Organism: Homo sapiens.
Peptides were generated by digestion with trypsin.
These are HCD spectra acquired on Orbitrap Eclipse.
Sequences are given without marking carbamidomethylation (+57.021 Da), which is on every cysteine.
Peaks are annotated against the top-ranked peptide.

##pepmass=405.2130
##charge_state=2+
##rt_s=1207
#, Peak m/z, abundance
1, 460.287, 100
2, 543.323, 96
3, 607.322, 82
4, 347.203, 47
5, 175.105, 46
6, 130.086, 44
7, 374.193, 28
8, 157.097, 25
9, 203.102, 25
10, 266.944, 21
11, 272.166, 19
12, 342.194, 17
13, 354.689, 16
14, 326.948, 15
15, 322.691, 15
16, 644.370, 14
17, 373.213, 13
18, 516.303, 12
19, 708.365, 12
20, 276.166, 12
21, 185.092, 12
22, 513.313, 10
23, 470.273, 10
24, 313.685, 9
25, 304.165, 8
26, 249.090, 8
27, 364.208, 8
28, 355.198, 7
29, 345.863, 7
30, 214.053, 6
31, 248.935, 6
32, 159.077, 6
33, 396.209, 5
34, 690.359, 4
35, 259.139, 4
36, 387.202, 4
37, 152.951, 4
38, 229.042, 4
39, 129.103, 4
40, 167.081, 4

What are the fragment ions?
276.17 (y2 +TR), 347.20 (y3 +A), 460.29 (y4 +L), 607.32 (y5 +M(+15.99)), 304.17 (y5(2+)), 708.37 (y6 +T), 354.69 (y6(2+)), 203.10 (b2 +TT), 259.14 (y2-NH3), 543.32 (y5-CH4SO), 272.17 (y5-CH4SO(2+)), 644.37 (y6-CH4SO), 690.36 (y6-H2O), 322.69 (y6-CH4SO(2+)), 185.09 (b2-H2O), 175.11 (a2), 373.21 (precursor-CH4SO(2+)), 396.21 (precursor-H2O(2+)), 249.09 (TM(+15.99) internal)

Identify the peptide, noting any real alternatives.
TTM(+15.99)LATR, confident, 99%

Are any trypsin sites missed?
None.